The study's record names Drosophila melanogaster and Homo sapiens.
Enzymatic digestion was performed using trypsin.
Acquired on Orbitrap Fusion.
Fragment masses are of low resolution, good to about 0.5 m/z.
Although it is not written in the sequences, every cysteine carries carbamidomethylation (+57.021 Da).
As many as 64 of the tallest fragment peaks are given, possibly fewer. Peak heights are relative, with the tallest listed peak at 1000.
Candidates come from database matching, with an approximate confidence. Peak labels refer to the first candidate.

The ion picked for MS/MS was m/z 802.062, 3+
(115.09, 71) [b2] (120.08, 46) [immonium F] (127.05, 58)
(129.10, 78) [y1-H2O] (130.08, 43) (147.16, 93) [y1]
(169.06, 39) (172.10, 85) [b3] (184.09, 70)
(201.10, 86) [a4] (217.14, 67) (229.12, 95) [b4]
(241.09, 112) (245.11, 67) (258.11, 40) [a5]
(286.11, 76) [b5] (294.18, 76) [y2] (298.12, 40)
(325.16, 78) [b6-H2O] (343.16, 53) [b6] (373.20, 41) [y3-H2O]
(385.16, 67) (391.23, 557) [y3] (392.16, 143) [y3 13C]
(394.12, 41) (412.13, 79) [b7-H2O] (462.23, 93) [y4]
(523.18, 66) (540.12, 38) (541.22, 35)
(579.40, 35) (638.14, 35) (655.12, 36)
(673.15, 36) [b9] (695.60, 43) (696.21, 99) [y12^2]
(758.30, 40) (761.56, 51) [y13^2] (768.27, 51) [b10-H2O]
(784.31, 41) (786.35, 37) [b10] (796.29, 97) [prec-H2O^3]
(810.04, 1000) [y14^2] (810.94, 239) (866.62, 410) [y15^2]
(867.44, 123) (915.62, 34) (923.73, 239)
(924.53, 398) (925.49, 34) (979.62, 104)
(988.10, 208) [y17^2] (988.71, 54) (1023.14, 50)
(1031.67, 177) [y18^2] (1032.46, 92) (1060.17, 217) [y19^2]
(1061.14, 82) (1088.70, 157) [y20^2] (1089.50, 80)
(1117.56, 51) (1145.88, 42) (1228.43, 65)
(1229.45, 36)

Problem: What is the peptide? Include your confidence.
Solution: GGGGGGSQDLPMRPVDFSNLAPFK
Probability: 99%

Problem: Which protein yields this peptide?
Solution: ATP-dependent RNA helicase p62 (Rm62, P19109, Drosophila melanogaster), residues 220 to 243.

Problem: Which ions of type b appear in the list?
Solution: b2, b3, b4, b5, b6, b9 and b10.

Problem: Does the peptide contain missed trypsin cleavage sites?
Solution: Zero.